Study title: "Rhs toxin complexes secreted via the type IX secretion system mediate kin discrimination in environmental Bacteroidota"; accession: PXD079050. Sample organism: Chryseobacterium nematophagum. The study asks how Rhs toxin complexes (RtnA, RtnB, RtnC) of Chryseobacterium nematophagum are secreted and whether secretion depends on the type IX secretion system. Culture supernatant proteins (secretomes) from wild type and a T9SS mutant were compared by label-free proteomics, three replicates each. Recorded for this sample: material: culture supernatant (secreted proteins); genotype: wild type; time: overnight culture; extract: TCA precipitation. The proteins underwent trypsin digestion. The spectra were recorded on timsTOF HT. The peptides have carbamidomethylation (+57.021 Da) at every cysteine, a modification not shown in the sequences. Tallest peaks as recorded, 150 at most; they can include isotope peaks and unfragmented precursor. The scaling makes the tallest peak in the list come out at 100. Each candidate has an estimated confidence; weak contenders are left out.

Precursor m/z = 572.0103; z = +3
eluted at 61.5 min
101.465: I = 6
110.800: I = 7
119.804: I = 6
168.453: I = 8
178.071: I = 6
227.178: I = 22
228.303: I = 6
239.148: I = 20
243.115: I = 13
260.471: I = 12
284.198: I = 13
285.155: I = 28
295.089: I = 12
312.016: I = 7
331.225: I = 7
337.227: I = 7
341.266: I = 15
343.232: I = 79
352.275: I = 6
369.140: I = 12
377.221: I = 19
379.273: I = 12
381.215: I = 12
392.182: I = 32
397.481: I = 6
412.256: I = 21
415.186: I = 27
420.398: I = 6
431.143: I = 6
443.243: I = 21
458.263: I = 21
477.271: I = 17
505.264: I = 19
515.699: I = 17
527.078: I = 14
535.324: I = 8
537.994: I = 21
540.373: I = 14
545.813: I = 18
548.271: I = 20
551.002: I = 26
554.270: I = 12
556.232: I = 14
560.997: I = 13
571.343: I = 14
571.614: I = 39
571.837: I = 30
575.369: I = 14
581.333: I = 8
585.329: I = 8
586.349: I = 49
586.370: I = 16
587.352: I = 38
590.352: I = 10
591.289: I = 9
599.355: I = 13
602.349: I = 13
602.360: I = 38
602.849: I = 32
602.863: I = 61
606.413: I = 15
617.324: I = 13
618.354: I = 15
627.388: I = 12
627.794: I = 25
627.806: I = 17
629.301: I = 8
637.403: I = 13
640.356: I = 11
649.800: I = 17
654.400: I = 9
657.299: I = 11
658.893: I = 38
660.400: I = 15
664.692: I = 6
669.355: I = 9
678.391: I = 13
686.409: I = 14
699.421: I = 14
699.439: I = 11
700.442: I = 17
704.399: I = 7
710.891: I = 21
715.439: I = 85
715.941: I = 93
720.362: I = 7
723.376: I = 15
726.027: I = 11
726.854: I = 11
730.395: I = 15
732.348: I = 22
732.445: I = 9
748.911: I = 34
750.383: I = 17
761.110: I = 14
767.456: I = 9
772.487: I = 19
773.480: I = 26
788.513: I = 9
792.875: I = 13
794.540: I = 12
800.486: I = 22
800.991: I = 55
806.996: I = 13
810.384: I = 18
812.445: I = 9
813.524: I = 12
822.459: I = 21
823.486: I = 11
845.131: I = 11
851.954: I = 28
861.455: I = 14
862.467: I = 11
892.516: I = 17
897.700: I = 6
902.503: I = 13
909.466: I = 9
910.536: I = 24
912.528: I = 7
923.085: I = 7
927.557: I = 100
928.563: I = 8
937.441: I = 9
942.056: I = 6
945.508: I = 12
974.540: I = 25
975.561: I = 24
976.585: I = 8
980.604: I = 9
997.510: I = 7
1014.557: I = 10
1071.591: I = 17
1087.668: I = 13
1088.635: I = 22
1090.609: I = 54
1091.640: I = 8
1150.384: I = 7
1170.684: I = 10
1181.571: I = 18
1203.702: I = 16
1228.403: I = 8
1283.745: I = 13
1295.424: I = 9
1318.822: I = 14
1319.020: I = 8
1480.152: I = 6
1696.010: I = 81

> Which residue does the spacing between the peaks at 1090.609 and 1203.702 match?
Observed 113.093, residue mass 113.084, matched to leucine or isoleucine (L/I).

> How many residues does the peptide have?
15 residues in total.

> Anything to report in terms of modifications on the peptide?
No, none to report.

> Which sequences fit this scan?
1) NGLLIIYDLIKDPVK | high, 99%

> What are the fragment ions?
int GLL: 284.198
b3: 285.155
y3: 343.232
b4-NH3: 381.215
int IYD: 392.182
y4: 458.263
int IIYD: 505.264
y9 2+: 545.813
y5: 586.349
y5 isotope: 587.352
y10 2+: 602.349
y11 2+: 658.893
b12 2+: 686.409
y6: 699.439
y12 2+: 715.439
y12 2+ isotope: 715.941
y14 2+: 800.486
b8: 902.503
y8-NH3: 910.536
y8: 927.557
y8 isotope: 928.563
y9: 1090.609
y10: 1203.702

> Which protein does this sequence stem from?
MACPF domain-containing protein (D1632_02700, A0A3M7LDU7), residues 307 to 321 (other genes whose proteins hold it: 1).

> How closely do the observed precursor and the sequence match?
The calculated m/z equals 572.0098; accordingly, the error equals +0.8 ppm.